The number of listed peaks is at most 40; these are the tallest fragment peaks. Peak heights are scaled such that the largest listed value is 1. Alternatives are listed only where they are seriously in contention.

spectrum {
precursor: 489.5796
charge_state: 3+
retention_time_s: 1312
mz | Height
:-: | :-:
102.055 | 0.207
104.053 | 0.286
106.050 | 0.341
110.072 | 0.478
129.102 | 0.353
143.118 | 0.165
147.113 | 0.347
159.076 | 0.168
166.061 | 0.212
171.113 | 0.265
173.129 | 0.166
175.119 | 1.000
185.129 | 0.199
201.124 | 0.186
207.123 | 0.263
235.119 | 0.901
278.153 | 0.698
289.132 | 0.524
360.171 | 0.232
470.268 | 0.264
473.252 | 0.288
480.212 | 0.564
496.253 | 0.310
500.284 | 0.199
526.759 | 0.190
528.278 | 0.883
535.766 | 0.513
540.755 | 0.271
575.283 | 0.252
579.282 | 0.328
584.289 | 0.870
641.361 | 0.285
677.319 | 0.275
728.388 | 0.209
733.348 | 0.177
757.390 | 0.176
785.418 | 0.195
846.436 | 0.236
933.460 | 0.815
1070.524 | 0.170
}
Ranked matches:
  LGEPHSIDRLGDAS	near certain, 99%
Molecular formula: C61H99N19O23 | Calculated mass: 1465.7161 Da | Share of listed intensity explained: 35% | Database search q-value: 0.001 | Species: Caulobacter vibrioides | Residues the ladder does not order: D8-A13
Ions assigned:
y11++	584.289
y9	933.460
y10++	535.766
imm. H	110.072
y1	106.050
y13++	677.319
b2	171.113
y11-H2O++	575.283
y8	846.436
imm. E	102.055
y10-H2O++	526.759
y7	733.348
y10	1070.524
y2-H2O	159.076
a2	143.118

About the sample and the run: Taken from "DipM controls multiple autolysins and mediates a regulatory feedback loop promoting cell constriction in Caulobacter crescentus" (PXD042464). Biological source: Caulobacter vibrioides. Digestion protease: trypsin. MS/MS on Q Exactive Plus, fragmentation by HCD.